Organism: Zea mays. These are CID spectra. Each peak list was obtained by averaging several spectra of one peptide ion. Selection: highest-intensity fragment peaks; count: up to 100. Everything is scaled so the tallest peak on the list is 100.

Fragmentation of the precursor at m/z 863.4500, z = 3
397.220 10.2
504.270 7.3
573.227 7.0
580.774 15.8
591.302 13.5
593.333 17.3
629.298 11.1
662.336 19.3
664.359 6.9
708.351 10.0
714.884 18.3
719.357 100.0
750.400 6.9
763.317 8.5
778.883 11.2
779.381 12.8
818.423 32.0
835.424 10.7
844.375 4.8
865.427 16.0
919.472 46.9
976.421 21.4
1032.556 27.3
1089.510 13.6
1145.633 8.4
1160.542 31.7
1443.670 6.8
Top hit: SGPGEYTAVNIAPWILTVGASTIDR
Posterior probability: 0.99
PTMs: none
Formula: C116H182N30O37
Calculated mass: 2587.3282 Da
Bonds covered: 12 of 24
What each peak is:
m/z 504.270: y4+
m/z 591.302: y5+
m/z 662.336: y6+
m/z 719.357: y7+
m/z 818.423: y8+
m/z 919.472: y9+
m/z 1032.556: y10+
m/z 1145.633: y11+
m/z 714.884: y13++
m/z 750.400: y14++
m/z 763.317: b8+
m/z 976.421: b10+
m/z 1089.510: b11+
m/z 1160.542: b12+
m/z 1443.670: b14+
m/z 573.227: b6-H2O+
m/z 844.375: b9-H2O+
m/z 397.220: internal PWI